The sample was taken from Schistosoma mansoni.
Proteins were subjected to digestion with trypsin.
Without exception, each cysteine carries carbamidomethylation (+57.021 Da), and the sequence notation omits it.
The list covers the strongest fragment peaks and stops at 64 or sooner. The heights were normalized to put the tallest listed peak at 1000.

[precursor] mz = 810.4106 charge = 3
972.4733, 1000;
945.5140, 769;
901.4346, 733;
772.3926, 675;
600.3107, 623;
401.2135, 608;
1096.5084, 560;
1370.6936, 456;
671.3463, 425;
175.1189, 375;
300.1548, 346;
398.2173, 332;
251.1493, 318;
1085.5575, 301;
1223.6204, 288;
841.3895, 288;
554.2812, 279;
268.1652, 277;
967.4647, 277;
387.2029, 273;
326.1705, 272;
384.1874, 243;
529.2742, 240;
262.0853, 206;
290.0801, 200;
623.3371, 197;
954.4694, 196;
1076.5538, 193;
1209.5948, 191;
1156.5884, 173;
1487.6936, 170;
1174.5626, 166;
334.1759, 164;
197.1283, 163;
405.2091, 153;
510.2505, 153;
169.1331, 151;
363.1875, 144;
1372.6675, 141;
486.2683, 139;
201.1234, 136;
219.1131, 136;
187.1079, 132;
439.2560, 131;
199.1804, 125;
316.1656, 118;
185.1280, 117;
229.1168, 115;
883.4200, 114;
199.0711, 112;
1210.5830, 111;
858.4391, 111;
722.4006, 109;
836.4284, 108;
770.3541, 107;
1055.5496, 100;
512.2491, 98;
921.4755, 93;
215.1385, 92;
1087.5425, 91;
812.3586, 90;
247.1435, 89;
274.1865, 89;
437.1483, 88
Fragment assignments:
- 175.1189: y1+ +R
- 401.2135: y3+ +PE
- 529.2742: y4+ +Q
- 600.3107: y5+ +A
- 671.3463: y6+ +A
- 772.3926: y7+ +T
- 901.4346: y8+ +E
- 972.4733: y9+ +A
- 1085.5575: y10+ +L
- 1156.5884: y11+ +A
- 1372.6675: y13+ +SE
- 1487.6936: y14+ +D
- 187.1079: b2+ +VS
- 384.1874: y3-NH3+
- 512.2491: y4-NH3+
- 883.4200: y8-H2O+
- 954.4694: y9-H2O+
- 268.1652: b3-H2O+
- 486.2683: b5-H2O+
- 169.1331: PV-CO internal
- 185.1280: AL internal
- 197.1283: PV internal
- 201.1234: VE-CO internal
- 219.1131: FA internal
- 229.1168: VE internal
- 247.1435: VF internal
- 316.1656: FAP internal
- 326.1705: PVE internal
- 334.1759: SVF internal
- 439.2560: PVEL internal
- 554.2812: PVELD internal
Likeliest peptide: VSVFAPVELDSEALAETAAQPER - 99%
PTMs: none
Chemical formula: C106H169N27O38
Monoisotopic mass: 2428.2122 Da
Precursor mass error: -0.9 ppm
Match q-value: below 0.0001
Precursor neutral mass: 2428.210 Da